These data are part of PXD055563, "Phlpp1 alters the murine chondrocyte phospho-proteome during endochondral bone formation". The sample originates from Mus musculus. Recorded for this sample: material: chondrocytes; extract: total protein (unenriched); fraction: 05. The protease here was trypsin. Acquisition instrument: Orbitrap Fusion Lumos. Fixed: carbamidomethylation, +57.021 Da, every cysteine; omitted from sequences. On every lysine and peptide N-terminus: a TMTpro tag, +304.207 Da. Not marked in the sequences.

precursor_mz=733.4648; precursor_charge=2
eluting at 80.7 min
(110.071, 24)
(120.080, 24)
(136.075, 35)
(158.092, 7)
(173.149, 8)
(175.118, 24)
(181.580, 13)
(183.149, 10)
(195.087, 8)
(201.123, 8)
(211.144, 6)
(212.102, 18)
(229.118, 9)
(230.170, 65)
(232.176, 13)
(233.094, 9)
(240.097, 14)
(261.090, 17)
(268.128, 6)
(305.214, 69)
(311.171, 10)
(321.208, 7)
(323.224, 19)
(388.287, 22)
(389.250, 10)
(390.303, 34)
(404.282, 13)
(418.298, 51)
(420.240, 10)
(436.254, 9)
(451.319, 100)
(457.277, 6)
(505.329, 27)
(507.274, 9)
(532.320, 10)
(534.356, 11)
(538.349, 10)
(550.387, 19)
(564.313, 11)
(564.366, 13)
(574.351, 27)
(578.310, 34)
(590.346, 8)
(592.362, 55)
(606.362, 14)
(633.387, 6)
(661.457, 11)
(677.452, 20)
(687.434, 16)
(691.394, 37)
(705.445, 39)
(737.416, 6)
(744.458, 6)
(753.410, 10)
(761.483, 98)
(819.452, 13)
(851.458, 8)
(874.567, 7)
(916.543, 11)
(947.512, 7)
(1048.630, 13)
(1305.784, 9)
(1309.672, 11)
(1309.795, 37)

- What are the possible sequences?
  ISSLPNVK
Posterior probability: 99%

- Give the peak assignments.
  451.319: y1 | 761.483: y4 | 305.214: cleaved tag | 592.362: b3 | 418.298: b1 | 705.445: b4 | 390.303: a1 | 574.351: b3-H2O | 505.329: b2 | 677.452: a4 | 550.387: y2 | 687.434: b4-H2O | 564.366: a3 | 1048.630: y7 | 916.543: b6 | 311.171: internal-PNV | 874.567: y5 | 744.458: y4-NH3
Probable second peptide in the scan: DSAIQQQVANLQM[Oxidation]K [z=3] - 507.274: b2 | 578.310: b3 | 691.394: b4 | 819.452: b5 | 947.512: b6